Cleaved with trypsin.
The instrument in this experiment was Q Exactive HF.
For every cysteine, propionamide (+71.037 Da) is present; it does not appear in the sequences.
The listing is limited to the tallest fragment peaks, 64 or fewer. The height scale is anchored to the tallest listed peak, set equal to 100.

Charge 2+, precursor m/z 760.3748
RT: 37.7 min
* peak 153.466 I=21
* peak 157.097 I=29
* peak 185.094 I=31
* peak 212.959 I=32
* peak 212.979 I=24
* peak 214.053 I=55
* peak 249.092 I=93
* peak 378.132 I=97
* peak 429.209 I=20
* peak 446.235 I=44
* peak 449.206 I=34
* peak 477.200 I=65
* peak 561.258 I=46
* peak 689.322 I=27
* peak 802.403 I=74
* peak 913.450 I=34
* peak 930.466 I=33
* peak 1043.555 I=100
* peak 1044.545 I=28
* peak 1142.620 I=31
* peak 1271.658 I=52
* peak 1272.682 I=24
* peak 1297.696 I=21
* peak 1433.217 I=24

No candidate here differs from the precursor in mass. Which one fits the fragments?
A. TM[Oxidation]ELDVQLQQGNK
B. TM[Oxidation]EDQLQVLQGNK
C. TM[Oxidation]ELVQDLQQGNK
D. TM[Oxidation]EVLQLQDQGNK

Answer: D
Counting the matched b and y ions gives 5 for A, 5 for B, 7 for C and 11 for D.

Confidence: 0.99
Ion assignments: 185.09 is b2-CH4SO, 249.09 is b2, 378.13 is b3, 429.21 is y4-NH3, 446.24 is y4, 449.21 is a4, 477.20 is b4, 561.26 is y5, 689.32 is y6, 802.40 is y7, 913.45 is y8-NH3, 930.47 is y8, 1043.56 is y9, 1142.62 is y10, 1271.66 is y11